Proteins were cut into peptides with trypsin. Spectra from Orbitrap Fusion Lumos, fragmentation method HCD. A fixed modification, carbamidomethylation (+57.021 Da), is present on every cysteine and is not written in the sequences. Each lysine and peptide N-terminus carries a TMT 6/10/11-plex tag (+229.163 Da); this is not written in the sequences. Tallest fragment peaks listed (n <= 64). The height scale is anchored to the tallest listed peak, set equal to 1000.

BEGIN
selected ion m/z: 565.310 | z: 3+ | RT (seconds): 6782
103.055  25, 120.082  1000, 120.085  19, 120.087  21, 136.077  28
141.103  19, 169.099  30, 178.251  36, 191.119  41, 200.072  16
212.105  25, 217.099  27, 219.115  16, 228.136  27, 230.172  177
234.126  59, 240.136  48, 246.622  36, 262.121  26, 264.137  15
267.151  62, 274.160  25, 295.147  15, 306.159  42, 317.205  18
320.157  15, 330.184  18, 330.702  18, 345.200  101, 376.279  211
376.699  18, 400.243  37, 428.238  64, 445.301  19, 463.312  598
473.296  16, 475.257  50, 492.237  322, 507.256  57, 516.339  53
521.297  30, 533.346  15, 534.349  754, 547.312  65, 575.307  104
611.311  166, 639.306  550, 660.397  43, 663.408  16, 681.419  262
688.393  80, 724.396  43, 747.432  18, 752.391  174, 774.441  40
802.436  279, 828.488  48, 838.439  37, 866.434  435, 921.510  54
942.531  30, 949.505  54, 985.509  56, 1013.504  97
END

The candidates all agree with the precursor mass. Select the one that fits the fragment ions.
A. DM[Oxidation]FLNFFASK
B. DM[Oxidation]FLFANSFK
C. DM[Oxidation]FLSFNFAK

DM[Oxidation]FLNFFASK, candidate A.

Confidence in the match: almost certain
What each peak is: {"376.28": "y1", "463.31": "y2", "534.35": "y3", "681.42": "y4", "828.49": "y5", "942.53": "y6", "345.20": "b1", "492.24": "b2", "639.31": "b3", "752.39": "b4", "866.43": "b5", "1013.50": "b6", "445.30": "y2-H2O", "516.34": "y3-H2O", "663.41": "y4-H2O", "428.24": "b2-CH4SO", "575.31": "b3-CH4SO", "688.39": "b4-CH4SO", "802.44": "b5-CH4SO", "949.51": "b6-CH4SO", "317.21": "a1", "611.31": "a3", "724.40": "a4", "838.44": "a5", "985.51": "a6", "191.12": "internal FA-CO", "219.12": "internal FA", "228.14": "internal LN", "234.13": "internal NF-CO", "262.12": "internal NF", "267.15": "internal FF-CO", "295.15": "internal FF", "120.08": "imm. F", "230.17": "intact tag"}